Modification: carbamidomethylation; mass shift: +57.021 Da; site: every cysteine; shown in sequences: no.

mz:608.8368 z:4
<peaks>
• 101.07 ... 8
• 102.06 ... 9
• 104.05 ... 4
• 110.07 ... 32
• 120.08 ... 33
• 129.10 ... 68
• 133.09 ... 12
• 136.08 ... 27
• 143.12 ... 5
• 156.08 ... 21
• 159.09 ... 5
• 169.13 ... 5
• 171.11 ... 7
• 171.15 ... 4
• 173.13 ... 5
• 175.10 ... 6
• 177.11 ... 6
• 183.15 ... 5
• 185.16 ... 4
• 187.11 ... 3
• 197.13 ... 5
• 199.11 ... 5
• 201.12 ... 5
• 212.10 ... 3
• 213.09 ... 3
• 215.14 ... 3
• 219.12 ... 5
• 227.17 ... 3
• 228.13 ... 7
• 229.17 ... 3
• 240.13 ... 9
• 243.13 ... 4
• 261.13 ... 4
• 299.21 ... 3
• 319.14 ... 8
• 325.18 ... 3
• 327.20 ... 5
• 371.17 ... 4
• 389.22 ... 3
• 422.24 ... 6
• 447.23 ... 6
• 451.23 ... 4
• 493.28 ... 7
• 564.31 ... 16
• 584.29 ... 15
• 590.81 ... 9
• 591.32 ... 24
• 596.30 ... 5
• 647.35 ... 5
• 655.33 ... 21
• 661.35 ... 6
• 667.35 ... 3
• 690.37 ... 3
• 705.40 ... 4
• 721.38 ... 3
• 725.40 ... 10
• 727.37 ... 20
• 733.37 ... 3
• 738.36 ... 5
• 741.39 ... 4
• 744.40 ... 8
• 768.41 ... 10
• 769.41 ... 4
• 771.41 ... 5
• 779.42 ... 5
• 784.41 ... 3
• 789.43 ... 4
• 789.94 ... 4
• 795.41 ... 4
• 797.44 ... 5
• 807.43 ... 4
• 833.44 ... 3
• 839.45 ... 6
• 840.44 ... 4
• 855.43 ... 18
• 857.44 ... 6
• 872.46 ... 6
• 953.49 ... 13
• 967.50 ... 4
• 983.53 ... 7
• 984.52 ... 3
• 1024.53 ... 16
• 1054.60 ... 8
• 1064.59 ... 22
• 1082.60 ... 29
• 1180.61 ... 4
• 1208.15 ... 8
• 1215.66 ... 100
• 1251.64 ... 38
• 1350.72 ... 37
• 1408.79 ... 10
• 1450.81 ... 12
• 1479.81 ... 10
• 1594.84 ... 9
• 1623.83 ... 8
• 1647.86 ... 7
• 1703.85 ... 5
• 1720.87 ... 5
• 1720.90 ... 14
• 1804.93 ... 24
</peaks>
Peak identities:
156.08	y1 +H
319.14	y2 +Y
447.23	y3 +K
584.29	y4 +H
655.33	y5 +A
768.41	y6 +L
839.45	y7 +A
953.49	y8 +N
1024.53	y9 +A
1180.61	y11 +GV
590.81	y11^2
1251.64	y12 +A
1350.72	y13 +V
725.40	y14^2 +V
647.35	y18^3
422.24	b4
493.28	b5 +A
564.31	b6 +A
727.37	b7 +Y
855.43	b8 +Q
983.53	b9 +K
1082.60	b10 +V
1408.79	b14
797.44	b16^2 +AN
705.40	b21^3
667.35	y13-17^2
1064.59	b10-18
1647.86	b17-17
1054.60	a10
143.12	int. VA-28
169.13	int. PV-28
171.11	int. VA
197.13	int. PV
228.13	int. VQ
325.18	int. PVQ
327.20	int. VVAG
101.07	imm Q
110.07	imm H
136.08	imm Y
Best match: PPVQAAYQKVVAGVANALAHKYH [99%]
Mass error: +2.3 ppm
Bonds covered: 18 of 22
From protein: Hemoglobin subunit beta (HBB, P68871)
Position in protein: 125-147
Protein's organism: Homo sapiens
Measured neutral mass: 2431.318 Da
Stretches of unproven order: P1-Q4, G13-V14

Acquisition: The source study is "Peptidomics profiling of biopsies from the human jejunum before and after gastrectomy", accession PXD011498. Sample species: Homo sapiens. Sample conditions: material: jejunum biopsy tissue; extract: peptides, guanidine HCl homogenate, acetonitrile precipitation, HLB solid phase extraction, reduced and alkylated. The experiment did not involve protease digestion of the sample. Data were collected on Q Exactive.